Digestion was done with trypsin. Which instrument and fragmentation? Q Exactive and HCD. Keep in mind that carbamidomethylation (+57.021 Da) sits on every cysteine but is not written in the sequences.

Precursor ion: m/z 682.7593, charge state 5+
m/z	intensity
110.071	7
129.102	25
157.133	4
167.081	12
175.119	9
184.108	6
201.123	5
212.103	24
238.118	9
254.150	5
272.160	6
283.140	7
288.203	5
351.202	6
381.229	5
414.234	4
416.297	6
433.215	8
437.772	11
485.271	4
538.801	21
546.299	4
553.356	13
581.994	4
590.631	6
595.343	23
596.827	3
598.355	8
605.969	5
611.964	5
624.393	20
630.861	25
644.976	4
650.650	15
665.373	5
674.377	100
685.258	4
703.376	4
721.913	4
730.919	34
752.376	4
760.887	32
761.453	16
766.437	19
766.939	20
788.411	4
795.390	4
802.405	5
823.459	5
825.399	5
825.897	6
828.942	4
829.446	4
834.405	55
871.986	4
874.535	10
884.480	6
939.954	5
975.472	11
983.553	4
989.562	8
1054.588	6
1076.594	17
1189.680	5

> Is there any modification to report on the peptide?
Yes, this peptide carries oxidation on M16.

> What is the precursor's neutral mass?
M = (m/z − 1.00728) × 5 = 3408.760 Da.

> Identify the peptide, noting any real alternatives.
KVADALTNAVAHVDDM[Oxidation]PNALSALSDLHAHKLR
Confidence in the match: 99%

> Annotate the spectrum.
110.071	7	imm. H
129.102	25	unknown
157.133	4	unknown
167.081	12	unknown
175.119	9	y1
184.108	6	int. PN-CO
201.123	5	int. LS
212.103	24	int. PN
238.118	9	unknown
254.150	5	int. ALS-H2O
272.160	6	int. ALS
283.140	7	int. PNA
288.203	5	y2
351.202	6	unknown
381.229	5	y6^2
414.234	4	b4
416.297	6	y3
433.215	8	unknown
437.772	11	y7^2
485.271	4	b5
538.801	21	y9^2
546.299	4	unknown
553.356	13	y4
581.994	4	unknown
590.631	6	unknown
595.343	23	y10^2
596.827	3	unknown
598.355	8	b6
605.969	5	unknown
611.964	5	unknown
624.393	20	y5
630.861	25	y11^2
644.976	4	unknown
650.650	15	b19^3
665.373	5	y12-H2O^2
674.377	100	y12^2
685.258	4	unknown
703.376	4	b14^2
721.913	4	y13-H2O^2
730.919	34	y13^2
752.376	4	b15-NH3^2
760.887	32	b15^2
761.453	16	y6
766.437	19	y14^2
766.939	20	y14^2 iso1
788.411	4	unknown
795.390	4	unknown
802.405	5	unknown
823.459	5	y15^2
825.399	5	b16-H2O^2
825.897	6	b16-NH3^2
828.942	4	unknown
829.446	4	unknown
834.405	55	b16^2
871.986	4	y16^2
874.535	10	y7
884.480	6	b9
939.954	5	b18^2
975.472	11	b19^2
983.553	4	b10
989.562	8	y8
1054.588	6	b11
1076.594	17	y9
1189.680	5	y10

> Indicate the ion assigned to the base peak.
For m/z 674.377, the assignment is y12^2: the last 12 residues (SALSDLHAHKLR), charge 2+.

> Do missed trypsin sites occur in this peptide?
Missed cleavages: 2; C-terminal to K1 and K30.

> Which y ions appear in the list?
y1, y2, y3, y4, y5, y6, y7, y8, y9, y10, y11, y12, y13, y14, y15 and y16.

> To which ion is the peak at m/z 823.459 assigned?
Ion y15^2 is the peak at m/z 823.459: the last 15 residues (NALSALSDLHAHKLR), charge 2+.